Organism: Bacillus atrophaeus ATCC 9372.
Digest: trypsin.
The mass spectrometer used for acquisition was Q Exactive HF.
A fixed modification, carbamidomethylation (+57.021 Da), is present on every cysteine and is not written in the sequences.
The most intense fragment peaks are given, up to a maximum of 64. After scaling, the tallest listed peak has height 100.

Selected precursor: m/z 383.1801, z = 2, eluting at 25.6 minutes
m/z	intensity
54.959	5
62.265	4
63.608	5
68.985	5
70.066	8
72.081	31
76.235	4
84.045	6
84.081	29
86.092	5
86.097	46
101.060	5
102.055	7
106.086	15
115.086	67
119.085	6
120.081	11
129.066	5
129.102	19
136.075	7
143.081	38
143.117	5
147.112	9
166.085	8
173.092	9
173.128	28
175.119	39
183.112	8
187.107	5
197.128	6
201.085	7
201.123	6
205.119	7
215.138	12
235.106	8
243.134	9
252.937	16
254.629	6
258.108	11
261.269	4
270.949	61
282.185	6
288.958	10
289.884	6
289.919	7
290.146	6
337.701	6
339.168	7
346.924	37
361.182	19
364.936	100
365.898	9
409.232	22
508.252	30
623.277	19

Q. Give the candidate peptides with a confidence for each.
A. AADFADR
P(correct): 99%

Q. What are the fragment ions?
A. a2 (115.09), F immonium (120.08), b2 (143.08), y1 (175.12), y4^2 (254.63), b3 (258.11), y2 (290.15), y3 (361.18), y4 (508.25), y5 (623.28)

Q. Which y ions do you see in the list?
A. y1, y2, y3, y4 and y5.